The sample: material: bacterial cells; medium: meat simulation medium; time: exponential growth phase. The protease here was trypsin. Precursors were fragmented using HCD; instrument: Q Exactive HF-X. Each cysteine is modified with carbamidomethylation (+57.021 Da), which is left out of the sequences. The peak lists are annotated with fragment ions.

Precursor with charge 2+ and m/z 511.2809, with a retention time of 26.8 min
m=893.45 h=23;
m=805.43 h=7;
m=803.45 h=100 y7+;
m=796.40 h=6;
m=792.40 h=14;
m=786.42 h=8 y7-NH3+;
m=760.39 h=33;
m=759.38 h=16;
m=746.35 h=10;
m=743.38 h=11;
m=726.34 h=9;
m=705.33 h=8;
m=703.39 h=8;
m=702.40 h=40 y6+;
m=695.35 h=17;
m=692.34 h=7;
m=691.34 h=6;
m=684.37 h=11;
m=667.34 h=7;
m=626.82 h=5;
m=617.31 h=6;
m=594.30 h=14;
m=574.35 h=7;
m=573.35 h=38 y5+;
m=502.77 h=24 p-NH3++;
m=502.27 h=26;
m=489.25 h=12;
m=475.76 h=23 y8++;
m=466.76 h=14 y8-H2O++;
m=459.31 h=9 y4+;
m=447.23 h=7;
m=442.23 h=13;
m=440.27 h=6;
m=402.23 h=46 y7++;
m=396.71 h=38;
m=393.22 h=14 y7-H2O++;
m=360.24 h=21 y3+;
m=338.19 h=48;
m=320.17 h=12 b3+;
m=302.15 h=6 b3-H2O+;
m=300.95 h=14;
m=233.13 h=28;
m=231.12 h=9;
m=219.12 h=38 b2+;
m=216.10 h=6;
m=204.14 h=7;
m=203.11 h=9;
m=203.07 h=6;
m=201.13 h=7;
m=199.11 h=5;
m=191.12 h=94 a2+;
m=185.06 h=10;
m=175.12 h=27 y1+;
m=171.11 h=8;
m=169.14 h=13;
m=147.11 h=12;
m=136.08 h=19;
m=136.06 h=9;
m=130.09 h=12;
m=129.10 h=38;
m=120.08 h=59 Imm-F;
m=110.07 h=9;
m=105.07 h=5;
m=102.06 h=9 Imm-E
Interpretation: AFTENVGKR
Confidence: 99%
Modifications: none | Elemental formula: C44H72N14O14 | Theoretical neutral mass: 1020.5352 Da | Intensity explained: 49% | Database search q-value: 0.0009 | Measured neutral mass: 1020.547 Da | Order taken from the database: G7-K8